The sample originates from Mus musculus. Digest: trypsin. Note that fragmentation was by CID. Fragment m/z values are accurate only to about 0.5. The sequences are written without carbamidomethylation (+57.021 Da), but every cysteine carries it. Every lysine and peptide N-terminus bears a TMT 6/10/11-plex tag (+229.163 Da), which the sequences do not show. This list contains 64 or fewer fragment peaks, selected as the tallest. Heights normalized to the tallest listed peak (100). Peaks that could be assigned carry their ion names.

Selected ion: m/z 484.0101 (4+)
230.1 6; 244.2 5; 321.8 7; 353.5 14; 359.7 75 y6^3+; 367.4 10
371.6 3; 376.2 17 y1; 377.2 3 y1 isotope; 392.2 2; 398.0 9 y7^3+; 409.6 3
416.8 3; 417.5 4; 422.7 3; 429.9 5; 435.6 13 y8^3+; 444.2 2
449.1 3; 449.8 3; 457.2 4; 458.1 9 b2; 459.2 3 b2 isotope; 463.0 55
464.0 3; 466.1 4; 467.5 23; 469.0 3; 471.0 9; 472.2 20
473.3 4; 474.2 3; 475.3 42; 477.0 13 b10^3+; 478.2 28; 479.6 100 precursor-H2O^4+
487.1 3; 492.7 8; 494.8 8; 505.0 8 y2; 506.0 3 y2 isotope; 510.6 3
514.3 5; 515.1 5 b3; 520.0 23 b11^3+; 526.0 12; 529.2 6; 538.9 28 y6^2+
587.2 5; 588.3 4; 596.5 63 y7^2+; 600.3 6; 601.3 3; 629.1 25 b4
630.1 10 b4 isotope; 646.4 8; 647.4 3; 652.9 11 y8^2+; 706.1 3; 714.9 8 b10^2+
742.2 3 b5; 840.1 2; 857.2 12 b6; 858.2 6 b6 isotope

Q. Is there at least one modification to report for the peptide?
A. No reportable modification.

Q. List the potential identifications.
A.
* IDGNLDYRDHEK, 99%